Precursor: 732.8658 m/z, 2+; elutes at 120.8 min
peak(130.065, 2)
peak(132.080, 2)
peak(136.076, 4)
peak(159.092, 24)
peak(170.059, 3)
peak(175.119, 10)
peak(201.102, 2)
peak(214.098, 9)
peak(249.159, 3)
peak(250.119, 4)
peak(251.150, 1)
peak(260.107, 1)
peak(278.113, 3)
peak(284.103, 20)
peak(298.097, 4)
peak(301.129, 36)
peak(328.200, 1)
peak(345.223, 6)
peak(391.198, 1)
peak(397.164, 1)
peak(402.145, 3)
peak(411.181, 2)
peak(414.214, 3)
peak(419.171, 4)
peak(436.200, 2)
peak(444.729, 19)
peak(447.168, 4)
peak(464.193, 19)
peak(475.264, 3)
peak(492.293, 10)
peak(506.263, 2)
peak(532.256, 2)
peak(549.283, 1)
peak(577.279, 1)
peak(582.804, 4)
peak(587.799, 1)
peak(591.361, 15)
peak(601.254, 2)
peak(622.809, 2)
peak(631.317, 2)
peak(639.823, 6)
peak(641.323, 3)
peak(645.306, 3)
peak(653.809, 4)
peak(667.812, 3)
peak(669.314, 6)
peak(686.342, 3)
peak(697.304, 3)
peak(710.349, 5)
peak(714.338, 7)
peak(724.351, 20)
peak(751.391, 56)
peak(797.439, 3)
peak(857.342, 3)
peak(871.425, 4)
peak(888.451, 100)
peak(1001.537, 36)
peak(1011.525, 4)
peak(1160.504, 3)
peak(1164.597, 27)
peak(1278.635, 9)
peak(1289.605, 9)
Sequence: WNYIHC(+57.02)VFGIR
Reliability: very high
PTMs: carbamidomethylation on C6
Theoretical neutral mass: 1463.7132 Da
Share of listed intensity explained: 86%
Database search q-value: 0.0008
Species: Homo sapiens
Interpreted peaks:
y7 888.451
y6 751.391
y8 1001.537
b2 301.129
y9 1164.597
immonium W 159.092
p-NH3++ 724.351
b2-NH3 284.103
y7++ 444.729
b3 464.193
y5 591.361
y4 492.293
y1 175.119
y10 1278.635
b5 714.338
y10++ 639.823
y3 345.223
int(NY-CO) 250.119
immonium Y 136.076
y9++ 582.804
y7-NH3 871.425
b3-NH3 447.168
int(HC(+57.02)) 298.097
int(NY) 278.113
a5 686.342
b6-NH3 857.342
b9-NH3 1160.504
y4-NH3 475.264
int(YIH) 414.214
b5-NH3 697.304
a3 436.200
int(IHC(+57.02)) 411.181
y10-NH3++ 631.317
int(NYI) 391.198
int(HC(+57.02)V) 397.164
b4 577.279
int(C(+57.02)V) 260.107
a4 549.283
int(IH) 251.150
y3-NH3 328.200

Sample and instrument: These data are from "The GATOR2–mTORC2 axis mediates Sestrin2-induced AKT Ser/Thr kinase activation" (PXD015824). The sample is from Homo sapiens. HepG2 lysates (CHAPS buffer) Flag-bead pull-down, on-bead reduction, alkylation, trypsin digestion, C18 desalting; nano-LC on 50 cm PepMap C18, 180 min gradient; Orbitrap Fusion, data-dependent CID MS/MS, top speed. Sample details: strain: HepG2; material: cell lysate; extract: anti-Flag pull-down; time: 24 h after adenovirus. Proteins were digested with trypsin. The mass spectrometer used was Orbitrap Fusion, with HCD as the fragmentation method.